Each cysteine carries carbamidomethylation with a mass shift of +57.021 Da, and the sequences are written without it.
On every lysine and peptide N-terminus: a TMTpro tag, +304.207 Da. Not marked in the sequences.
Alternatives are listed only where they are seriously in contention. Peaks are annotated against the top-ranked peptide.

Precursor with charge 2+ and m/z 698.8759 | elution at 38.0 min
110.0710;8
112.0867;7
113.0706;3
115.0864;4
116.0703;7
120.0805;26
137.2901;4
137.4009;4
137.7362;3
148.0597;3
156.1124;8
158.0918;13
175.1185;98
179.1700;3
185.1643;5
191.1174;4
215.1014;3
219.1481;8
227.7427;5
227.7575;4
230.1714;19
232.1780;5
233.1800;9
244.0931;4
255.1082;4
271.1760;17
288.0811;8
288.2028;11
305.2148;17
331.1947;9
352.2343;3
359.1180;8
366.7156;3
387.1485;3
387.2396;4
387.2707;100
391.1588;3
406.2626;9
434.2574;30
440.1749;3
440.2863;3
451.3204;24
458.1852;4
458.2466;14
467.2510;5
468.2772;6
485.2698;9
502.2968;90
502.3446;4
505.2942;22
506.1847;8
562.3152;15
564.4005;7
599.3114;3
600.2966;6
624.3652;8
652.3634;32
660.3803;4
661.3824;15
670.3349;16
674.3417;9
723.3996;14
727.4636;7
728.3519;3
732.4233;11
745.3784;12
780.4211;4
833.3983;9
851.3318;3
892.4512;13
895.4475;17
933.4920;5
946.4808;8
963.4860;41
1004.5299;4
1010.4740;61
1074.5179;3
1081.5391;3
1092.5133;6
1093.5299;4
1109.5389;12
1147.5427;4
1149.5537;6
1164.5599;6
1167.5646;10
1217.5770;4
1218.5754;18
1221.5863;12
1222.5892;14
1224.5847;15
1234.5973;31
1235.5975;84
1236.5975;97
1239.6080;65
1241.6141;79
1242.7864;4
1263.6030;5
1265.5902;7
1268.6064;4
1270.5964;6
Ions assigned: {"112.09": "imm(R-NH3)", "120.08": "imm(F)", "158.09": "y1-NH3", "175.12": "y1", "215.10": "int DV", "244.09": "int AGD", "271.18": "y2-NH3", "288.08": "int GDD", "288.20": "y2", "305.21": "cleaved tag", "359.12": "int AGDD", "387.15": "int GDDV", "387.27": "y3", "391.16": "int FAGD", "406.26": "a1", "434.26": "b1", "485.27": "y4-NH3", "502.30": "y4", "505.29": "b2", "599.31": "y5-H2O", "600.30": "y5-NH3", "624.37": "a3", "652.36": "b3", "674.34": "y6", "723.40": "b4", "728.35": "y7-NH3", "745.38": "y7", "780.42": "b5", "892.45": "y8", "895.45": "b6", "963.49": "y9", "1010.47": "b7", "1109.54": "b8"}
Putative IDs:
#1 EAFAGDDVIR: high
Mass error: +3.8 ppm; Explained intensity: 47%; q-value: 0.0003; Measured neutral mass: 1395.737 Da

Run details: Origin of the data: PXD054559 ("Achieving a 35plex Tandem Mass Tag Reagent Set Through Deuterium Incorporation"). Species sampled: Homo sapiens. Experimental condition: material: cells. Peptides were produced with trypsin as the protease. Fragment ions were generated by HCD.